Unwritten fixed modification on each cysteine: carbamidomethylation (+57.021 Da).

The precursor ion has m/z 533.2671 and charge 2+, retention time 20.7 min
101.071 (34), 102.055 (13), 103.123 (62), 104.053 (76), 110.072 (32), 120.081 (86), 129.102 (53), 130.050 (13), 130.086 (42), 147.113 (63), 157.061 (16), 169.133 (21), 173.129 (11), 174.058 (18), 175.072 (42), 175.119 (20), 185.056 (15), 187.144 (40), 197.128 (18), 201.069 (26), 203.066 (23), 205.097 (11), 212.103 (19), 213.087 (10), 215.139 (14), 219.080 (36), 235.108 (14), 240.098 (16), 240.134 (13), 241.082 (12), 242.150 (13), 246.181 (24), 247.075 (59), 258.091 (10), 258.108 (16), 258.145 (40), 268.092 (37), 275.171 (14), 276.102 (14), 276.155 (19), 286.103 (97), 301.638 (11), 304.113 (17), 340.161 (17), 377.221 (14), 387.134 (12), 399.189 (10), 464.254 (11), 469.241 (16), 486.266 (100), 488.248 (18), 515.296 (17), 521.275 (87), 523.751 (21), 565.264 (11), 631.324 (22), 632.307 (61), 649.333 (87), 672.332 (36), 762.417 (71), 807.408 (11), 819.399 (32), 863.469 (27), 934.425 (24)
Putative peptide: DSTLQGSMVK
P(correct): 0.99
Mods: none | Elemental formula: C43H76N12O17S | Precursor mass error: +2.3 ppm | Explained intensity: 54% | Bonds covered: 8 of 9 | Neutral mass: 1064.520 Da | Residues whose order the peaks leave open: D1-S2
Peaks accounted for:
Imm-Q	101.071
Imm-M	104.053
y(1)-18	129.102
y(1)-17	130.086
y(1)	147.113
a(2)	175.072
b(2)-18	185.056
int TL-28	187.144
int TL-18	197.128
int SM-18	201.069
b(2)	203.066
int TL	215.139
int SM	219.080
int LQ	242.150
y(2)	246.181
int GSM-18	258.091
int GSM	276.102
b(3)-18	286.103
b(3)	304.113
y(3)	377.221
b(4)-18	399.189
y(4)	464.254
y(5)	521.275
y(6)-18	631.324
y(6)-17	632.307
y(6)	649.333
y(7)	762.417
y(8)	863.469

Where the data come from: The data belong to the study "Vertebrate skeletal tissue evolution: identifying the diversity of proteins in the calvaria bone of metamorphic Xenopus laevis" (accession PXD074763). This one is from Xenopus laevis. The study characterises the protein composition of calvaria (frontoparietal) bone from metamorphic Xenopus laevis tadpoles, to compare variation between sister proteins produced by gene duplication. Bone matrix proteins were extracted sequentially with guanidine (E1) and then EDTA (E2) and analysed by shotgun proteomics. Conditions of this sample: material: calvaria bone (frontoparietal); time: stage NF60 (metamorphic tadpole). Protease: trypsin. Setup: Q Exactive HF-X, HCD.